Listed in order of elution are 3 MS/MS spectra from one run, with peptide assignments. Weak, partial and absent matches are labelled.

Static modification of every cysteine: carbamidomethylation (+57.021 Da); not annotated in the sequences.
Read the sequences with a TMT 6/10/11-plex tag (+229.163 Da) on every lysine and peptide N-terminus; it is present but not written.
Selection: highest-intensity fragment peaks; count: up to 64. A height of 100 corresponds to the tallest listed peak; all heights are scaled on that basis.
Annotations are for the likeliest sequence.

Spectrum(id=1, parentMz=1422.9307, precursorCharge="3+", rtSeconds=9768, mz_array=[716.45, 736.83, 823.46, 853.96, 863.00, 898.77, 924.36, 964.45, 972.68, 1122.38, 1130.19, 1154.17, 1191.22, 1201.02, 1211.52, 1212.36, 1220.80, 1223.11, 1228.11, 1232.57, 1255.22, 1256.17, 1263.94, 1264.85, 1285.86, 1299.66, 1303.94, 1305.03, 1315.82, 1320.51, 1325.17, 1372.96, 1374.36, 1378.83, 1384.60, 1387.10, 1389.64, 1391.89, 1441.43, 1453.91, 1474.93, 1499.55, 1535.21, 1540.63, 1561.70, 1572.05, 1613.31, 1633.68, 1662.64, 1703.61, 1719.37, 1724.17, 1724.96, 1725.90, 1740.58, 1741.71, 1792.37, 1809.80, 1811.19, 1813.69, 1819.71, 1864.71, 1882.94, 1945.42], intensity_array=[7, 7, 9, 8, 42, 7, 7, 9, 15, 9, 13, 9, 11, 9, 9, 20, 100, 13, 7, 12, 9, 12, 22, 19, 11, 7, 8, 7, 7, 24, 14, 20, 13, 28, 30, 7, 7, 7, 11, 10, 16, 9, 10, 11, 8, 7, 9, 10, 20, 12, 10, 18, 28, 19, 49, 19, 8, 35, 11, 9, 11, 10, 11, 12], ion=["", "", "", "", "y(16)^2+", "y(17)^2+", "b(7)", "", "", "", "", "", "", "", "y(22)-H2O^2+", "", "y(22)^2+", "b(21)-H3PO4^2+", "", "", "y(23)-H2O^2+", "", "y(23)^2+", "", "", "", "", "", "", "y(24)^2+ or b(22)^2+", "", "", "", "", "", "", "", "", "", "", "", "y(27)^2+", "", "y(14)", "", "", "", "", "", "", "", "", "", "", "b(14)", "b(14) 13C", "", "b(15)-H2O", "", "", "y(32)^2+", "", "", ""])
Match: AASGIT(+79.97)NQMSIDELSPCEEEAPSSPAEDEHNQN(+0.98)GNLD
Reliability: 40%
Also possible: AASGIT(+79.97)NQMSIDELSPCEEEAPSSPAEDEHN(+0.98)QNGNLD, probability 10%; AASGIT(+79.97)NQMSIDELSPCEEEAPSSPAEDEHNQNGN(+0.98)LD, probability 10%; other, probability 40%

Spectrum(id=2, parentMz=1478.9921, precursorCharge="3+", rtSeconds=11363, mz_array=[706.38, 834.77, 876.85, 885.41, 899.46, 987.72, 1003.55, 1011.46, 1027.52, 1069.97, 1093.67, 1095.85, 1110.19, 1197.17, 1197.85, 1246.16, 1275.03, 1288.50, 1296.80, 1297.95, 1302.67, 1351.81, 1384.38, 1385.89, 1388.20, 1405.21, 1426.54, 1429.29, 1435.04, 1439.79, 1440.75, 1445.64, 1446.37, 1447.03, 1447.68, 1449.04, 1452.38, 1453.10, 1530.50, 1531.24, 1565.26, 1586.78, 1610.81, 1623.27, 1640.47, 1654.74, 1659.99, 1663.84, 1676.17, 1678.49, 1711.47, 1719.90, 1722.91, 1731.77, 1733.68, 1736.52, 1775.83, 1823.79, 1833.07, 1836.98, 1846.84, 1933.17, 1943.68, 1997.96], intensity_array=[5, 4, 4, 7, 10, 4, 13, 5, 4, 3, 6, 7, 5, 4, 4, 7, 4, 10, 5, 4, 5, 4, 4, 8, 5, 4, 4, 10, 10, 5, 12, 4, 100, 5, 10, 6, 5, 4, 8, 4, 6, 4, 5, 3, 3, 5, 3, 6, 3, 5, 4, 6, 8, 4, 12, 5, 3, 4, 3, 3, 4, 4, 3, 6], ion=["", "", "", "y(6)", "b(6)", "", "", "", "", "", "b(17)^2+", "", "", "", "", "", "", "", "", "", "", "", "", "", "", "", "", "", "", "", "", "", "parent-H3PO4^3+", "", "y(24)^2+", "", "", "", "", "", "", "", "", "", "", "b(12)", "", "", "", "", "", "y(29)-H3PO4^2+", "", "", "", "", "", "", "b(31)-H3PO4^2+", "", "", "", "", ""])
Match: IDEPNTPYHNMIGDDEDAYSDSEGN(+0.98)EVMT(+79.97)PDILAK
Reliability: 30%
Also possible: IDEPNTPYHNMIGDDEDAYSDSEGNEVMT(+79.97)PDILAK picked at isotope +1, probability 20%; IDEPNTPYHN(+0.98)MIGDDEDAYSDSEGNEVMT(+79.97)PDILAK, probability 20%; other, probability 30%
Deamidation and a 13C precursor both add about 1 Da.

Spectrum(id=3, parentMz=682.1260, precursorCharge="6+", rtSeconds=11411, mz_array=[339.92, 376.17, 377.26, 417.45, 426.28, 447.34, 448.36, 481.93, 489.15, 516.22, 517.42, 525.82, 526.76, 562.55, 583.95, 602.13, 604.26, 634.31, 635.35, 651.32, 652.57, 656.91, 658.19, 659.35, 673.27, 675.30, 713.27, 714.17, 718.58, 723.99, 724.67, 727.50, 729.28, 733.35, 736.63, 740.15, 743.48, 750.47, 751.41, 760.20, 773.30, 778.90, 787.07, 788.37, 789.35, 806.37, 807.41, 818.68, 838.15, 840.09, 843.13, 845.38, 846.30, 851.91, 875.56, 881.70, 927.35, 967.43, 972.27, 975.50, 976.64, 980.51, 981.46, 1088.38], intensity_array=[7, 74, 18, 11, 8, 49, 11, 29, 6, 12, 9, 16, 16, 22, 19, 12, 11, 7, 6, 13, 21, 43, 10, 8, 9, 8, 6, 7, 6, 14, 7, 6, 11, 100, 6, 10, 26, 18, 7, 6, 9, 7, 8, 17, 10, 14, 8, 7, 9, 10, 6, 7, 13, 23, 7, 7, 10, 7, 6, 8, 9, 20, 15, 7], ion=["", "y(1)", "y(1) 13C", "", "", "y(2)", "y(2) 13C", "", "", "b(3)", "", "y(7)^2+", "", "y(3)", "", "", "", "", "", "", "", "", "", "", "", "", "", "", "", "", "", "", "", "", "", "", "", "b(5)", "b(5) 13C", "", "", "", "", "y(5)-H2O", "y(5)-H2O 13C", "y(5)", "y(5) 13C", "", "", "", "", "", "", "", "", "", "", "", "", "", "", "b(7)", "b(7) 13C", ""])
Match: GQTYATEWSDDES(+79.97)GNPFGGNEAN(+0.98)GGANPFEDDAK picked at isotope +1
Reliability: 45%
Also possible: GQTYATEWSDDES(+79.97)GN(+0.98)PFGGNEANGGANPFEDDAK picked at isotope +1, probability 25%; GQTYATEWSDDES(+79.97)GNPFGGN(+0.98)EANGGANPFEDDAK picked at isotope +1, probability 10%; GQTYATEWSDDES(+79.97)GNPFGGNEANGGAN(+0.98)PFEDDAK picked at isotope +1, probability 5%; other, probability 15%

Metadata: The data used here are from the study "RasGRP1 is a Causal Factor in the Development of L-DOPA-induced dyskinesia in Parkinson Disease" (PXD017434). The biological source of the sample is Mus musculus. Experimental condition: material: striatum; treatment: L-DOPA; extract: phosphopeptide enrichment (Fe-NTA). The digesting enzyme was trypsin. The measurements used Orbitrap Fusion as the mass spectrometer and CID for fragmentation. Fragment masses are of low resolution, good to about 0.5 m/z.